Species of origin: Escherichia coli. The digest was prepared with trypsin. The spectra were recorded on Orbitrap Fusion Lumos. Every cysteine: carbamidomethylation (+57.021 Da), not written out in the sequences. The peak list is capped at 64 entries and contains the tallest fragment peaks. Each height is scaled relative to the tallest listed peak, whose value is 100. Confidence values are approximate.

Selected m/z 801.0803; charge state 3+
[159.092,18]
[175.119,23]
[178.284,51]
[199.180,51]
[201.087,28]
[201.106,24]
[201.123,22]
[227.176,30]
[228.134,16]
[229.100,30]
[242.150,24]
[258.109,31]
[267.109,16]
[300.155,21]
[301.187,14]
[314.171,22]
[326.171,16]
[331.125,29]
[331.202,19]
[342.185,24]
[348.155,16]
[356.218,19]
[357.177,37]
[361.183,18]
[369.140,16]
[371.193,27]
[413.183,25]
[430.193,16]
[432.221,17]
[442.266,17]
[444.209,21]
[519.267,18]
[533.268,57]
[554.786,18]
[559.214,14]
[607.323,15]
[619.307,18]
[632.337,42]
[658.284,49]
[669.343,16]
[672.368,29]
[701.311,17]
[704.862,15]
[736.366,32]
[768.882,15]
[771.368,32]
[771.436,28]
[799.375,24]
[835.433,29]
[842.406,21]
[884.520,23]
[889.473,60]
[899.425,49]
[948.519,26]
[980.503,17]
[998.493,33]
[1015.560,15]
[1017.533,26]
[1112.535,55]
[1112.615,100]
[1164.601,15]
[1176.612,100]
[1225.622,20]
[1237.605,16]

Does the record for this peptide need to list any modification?
Yes, the following: oxidation on M19.

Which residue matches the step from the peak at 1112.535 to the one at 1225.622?
For a gap of 113.087, the match is leucine or isoleucine (L/I), with residue mass 113.084.

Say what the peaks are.
y1 +R at 175.119; y5 at 607.323; y6 +E at 736.366; y7 +V at 835.433; y8 +L at 948.519; y10 +PM at 1176.612; b2 +EH at 267.109; b4 +YE at 559.214; b5 +V at 658.284; b6 +I at 771.368; b7 +A at 842.406; b8 +G at 899.425; b9 +V at 998.493; b10 +N at 1112.535; b11 +I at 1225.622; y6-CH4SO at 672.368; y7-CH4SO at 771.436; y8-CH4SO at 884.520; y9-CH4SO at 1015.560; y10-CH4SO at 1112.615; int(AGV) at 228.134; int(IAG) at 242.150; int(IPM) at 342.185

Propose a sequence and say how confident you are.
* EHYEVIAGVNIPMLVETLM(+15.99)AR (very likely, 95%)

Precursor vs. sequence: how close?
Error +0.4 ppm vs. calculated m/z 801.0800.

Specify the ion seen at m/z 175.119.
That peak, m/z 175.119, is y1: the last residue (R), charge 1+.

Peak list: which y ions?
y1, y5, y6, y7, y8 and y10.